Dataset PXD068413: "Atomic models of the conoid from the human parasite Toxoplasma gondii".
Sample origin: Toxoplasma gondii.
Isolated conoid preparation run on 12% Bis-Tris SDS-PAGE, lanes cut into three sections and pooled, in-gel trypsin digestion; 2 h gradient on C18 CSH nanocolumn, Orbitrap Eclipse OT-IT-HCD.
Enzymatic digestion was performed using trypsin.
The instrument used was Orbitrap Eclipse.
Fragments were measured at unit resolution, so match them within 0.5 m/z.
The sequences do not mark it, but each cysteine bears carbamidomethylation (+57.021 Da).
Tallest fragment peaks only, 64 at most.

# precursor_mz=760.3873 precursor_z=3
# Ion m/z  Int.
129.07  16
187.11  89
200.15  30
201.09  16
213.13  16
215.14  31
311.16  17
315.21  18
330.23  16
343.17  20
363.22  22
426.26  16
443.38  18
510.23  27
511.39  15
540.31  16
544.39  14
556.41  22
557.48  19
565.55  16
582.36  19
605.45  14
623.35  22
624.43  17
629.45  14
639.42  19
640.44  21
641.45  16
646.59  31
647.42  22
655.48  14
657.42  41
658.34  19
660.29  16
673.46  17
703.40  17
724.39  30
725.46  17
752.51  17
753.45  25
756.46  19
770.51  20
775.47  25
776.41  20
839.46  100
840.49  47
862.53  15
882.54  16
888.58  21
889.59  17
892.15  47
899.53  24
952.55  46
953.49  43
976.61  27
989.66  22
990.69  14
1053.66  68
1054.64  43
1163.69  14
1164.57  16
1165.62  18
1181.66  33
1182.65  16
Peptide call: TLQSNLLEAQQTIDTLM(ox)SEK
Confidence: 0.99
Other contenders: none found
Calculated monoisotopic mass: 2278.1362 Da
Precursor mass error: +1.7 ppm
Share of listed intensity explained: 56%
Cleavages seen: 14 of 19
Species: Toxoplasma gondii
Observed mass: 2278.140 Da
Interpreted peaks: 187.11 -> a2, 215.14 -> b2, 315.21 -> a3, 343.17 -> b3, 363.22 -> y3, 510.23 -> y4, 544.39 -> b5, 582.36 -> y10-H2O++, 623.35 -> y5, 629.45 -> a6, 639.42 -> b6-H2O, 655.48 -> y11++ or b12-H2O++, 657.42 -> b6, 658.34 -> b6 M+1, 724.39 -> y6, 725.46 -> y6 M+1, 752.51 -> b7-H2O, 753.45 -> b7-NH3, 770.51 -> b7, 839.46 -> y7, 840.49 -> y7 M+1, 882.54 -> b8-NH3, 899.53 -> b8, 952.55 -> y8, 1053.66 -> y9, 1054.64 -> y9 M+1, 1164.57 -> y10-NH3, 1181.66 -> y10, 1182.65 -> y10 M+1